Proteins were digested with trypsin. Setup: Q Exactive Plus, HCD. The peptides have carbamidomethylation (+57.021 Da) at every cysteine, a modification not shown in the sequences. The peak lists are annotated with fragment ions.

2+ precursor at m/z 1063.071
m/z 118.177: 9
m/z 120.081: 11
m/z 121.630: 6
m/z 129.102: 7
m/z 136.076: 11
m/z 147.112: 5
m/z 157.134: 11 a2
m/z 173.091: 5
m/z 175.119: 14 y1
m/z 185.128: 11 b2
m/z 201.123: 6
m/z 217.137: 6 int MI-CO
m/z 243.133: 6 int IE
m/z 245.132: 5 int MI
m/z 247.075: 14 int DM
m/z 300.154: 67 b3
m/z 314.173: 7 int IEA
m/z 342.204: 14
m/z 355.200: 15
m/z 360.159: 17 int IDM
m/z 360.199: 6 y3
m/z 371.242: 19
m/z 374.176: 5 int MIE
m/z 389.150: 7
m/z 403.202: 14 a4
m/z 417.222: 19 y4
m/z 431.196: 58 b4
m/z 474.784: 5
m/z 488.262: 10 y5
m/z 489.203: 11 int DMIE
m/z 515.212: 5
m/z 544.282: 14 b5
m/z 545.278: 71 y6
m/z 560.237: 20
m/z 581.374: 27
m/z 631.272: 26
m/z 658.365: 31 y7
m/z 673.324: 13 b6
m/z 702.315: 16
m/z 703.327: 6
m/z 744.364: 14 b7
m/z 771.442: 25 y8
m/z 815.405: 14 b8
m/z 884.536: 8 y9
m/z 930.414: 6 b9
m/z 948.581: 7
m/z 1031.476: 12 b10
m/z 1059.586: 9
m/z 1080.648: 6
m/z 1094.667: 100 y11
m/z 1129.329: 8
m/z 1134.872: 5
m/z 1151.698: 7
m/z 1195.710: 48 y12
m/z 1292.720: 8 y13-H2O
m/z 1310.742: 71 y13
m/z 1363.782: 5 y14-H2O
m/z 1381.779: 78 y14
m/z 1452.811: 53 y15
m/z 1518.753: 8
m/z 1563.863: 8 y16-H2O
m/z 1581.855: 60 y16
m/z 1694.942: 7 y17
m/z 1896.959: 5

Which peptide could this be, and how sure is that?
AIDMIEAADTPLLLIGAGANR (0.99)